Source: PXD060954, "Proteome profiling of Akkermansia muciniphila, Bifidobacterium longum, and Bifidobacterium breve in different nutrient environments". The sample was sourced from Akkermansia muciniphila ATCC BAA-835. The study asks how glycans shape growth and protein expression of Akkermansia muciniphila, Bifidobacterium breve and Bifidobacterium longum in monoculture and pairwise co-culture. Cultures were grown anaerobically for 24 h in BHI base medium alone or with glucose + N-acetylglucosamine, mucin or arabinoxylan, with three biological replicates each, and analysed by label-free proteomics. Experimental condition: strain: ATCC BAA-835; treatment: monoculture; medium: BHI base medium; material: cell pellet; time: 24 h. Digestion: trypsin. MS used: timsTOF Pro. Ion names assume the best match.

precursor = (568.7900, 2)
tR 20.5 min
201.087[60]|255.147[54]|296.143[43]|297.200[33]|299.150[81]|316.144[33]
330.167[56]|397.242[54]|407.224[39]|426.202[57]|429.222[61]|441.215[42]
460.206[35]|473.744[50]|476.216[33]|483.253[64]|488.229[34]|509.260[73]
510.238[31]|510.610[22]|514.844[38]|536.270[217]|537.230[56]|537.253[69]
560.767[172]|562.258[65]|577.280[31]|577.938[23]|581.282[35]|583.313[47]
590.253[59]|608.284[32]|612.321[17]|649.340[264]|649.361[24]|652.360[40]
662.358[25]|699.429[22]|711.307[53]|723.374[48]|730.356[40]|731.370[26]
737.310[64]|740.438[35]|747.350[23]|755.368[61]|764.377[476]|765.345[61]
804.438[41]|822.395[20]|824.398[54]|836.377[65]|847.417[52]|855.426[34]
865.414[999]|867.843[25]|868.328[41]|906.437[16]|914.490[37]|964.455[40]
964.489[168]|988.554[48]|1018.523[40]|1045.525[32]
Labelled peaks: 407.224 y3, 536.270 y4, 649.361 y5, 201.087 b2, 488.229 b4, 730.356 b6, 583.313 b5-H2O
Putative peptide: AEMRLEYPK (about even)
Measured neutral mass: 1135.565 Da